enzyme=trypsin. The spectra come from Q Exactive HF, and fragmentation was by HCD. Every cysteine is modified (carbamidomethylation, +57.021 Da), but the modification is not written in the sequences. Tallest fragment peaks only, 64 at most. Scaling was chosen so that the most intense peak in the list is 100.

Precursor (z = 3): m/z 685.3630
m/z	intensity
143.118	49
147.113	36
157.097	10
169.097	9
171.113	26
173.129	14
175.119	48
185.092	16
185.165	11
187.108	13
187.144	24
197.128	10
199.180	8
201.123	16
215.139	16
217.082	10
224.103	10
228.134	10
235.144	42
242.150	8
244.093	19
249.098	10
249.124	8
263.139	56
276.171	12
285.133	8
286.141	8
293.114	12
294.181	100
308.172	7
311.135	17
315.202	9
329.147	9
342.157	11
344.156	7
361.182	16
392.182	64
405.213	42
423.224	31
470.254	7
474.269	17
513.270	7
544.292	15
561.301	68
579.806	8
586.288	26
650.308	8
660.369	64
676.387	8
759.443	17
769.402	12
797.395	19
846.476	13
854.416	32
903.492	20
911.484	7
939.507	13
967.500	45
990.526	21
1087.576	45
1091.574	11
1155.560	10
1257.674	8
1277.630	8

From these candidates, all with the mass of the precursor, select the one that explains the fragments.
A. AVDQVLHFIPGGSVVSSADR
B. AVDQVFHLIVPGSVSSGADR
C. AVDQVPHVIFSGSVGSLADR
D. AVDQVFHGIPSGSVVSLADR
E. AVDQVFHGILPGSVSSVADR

Option D.

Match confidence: confident, 99%
Explained peaks: {"a2": 143.118, "int(PS-28)": 157.097, "int(SV-18)": 169.097, "b2": 171.113, "int(SL-28)": 173.129, "y1": 175.119, "int(PS)": 185.092, "int(SV)": 187.108, "int(SL)": 201.123, "int(QV)": 228.134, "int(DQ)": 244.093, "int(FH)": 285.133, "b3": 286.141, "int(HGI)": 308.172, "int(PSGS)": 329.147, "int(FHG)": 342.157, "y3-17": 344.156, "y3": 361.182, "y4": 474.269, "b5": 513.270, "y11^2": 544.292, "y5": 561.301, "y6": 660.369, "y7": 759.443, "a7": 769.402, "b7": 797.395, "y8": 846.476, "b8": 854.416, "y9": 903.492, "a9": 939.507, "b9": 967.500, "y10": 990.526, "y11": 1087.576, "y13": 1257.674, "b13-18": 1277.630}